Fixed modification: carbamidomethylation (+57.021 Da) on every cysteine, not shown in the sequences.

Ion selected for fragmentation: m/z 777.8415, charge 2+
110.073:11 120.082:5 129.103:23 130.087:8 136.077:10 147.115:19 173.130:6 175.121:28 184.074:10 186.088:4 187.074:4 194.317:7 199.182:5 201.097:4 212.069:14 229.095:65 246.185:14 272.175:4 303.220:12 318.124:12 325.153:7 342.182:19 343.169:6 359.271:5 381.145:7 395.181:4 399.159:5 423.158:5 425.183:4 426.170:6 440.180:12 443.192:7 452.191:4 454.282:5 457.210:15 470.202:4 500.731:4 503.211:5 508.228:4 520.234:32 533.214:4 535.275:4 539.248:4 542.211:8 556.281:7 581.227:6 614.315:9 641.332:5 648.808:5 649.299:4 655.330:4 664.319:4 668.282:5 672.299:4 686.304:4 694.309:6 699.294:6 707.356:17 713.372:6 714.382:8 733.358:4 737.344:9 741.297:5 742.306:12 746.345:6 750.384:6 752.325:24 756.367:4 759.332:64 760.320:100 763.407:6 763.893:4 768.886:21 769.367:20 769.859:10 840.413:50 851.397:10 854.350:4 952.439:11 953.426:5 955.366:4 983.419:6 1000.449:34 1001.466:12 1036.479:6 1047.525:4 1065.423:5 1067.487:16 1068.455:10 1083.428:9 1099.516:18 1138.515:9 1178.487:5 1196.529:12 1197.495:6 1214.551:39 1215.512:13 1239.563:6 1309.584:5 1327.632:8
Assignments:
ion	m/z
y(1)	175.121
y(4)	535.275
y(6)	752.325
y(7)	851.397
y(8)	952.439
y(10)	1138.515
y(11)	1239.563
b(2)	187.074
b(4)-H2O	399.159
Suggested sequence: EGETADTVGCCSLR, 90%
Modifications: only the fixed ones | Formula: C59H99N19O26S2 | Monoisotopic mass: 1553.6450 Da | Bond coverage: 8 of 13 | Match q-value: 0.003 | Cleavage: one end was not made by the enzyme

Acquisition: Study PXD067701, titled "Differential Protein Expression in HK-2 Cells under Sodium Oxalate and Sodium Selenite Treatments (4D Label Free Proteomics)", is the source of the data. The biological source of the sample is Homo sapiens. Experimental condition: strain: HK-2; material: cells. The digest was prepared with trypsin. Instrument used: Q Exactive. Fragmentation used: HCD.